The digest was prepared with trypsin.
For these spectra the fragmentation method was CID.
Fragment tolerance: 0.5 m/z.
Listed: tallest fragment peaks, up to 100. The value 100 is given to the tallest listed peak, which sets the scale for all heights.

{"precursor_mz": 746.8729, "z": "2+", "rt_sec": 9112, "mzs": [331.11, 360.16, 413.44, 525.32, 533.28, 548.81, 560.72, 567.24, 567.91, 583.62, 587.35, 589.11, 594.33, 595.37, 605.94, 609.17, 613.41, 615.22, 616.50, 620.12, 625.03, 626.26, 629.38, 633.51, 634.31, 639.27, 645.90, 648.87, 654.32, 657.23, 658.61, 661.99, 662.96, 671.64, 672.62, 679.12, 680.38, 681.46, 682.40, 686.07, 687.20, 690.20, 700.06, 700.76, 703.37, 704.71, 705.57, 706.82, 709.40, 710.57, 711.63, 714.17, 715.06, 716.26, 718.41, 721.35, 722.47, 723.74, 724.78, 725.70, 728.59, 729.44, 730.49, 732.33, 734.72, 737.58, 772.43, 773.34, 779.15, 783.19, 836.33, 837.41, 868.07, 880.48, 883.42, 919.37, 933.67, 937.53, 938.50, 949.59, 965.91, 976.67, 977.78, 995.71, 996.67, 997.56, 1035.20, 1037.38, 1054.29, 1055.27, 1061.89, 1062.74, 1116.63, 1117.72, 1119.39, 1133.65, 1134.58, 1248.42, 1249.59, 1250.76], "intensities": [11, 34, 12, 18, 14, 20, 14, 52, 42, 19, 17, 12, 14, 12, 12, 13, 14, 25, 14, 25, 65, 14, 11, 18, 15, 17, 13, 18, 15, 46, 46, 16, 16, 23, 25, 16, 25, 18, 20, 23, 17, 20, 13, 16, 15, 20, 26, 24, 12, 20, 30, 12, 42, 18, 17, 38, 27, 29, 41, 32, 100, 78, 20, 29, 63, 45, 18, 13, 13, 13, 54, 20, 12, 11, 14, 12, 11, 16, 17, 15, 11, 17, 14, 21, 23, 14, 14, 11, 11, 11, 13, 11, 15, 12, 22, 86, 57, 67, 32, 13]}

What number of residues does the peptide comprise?
Length: 13 residues.

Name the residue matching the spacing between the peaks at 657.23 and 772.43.
Here the gap is 115.20, a match for aspartate (D) with its residue mass of 115.03.

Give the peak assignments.
721.35,y6
836.33,y7
949.59,y8
1133.65,y10
567.24,y10^2
1248.42,y11
625.03,y11^2
360.16,b3
657.23,b6
772.43,b7
1119.39,b10
639.27,b6-H2O
737.58,precursor-H2O^2
837.41,y7+i
1134.58,y10+i
1249.59,y11+i

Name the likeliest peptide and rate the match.
MLDPSIDSLM[Oxidation]NKL
Estimated confidence: 0.99

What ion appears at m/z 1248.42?
The peak at m/z 1248.42 belongs to y11, i.e. the last 11 residues (DPSIDSLMNKL), charge 1+.

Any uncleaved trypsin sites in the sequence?
1, namely after K12.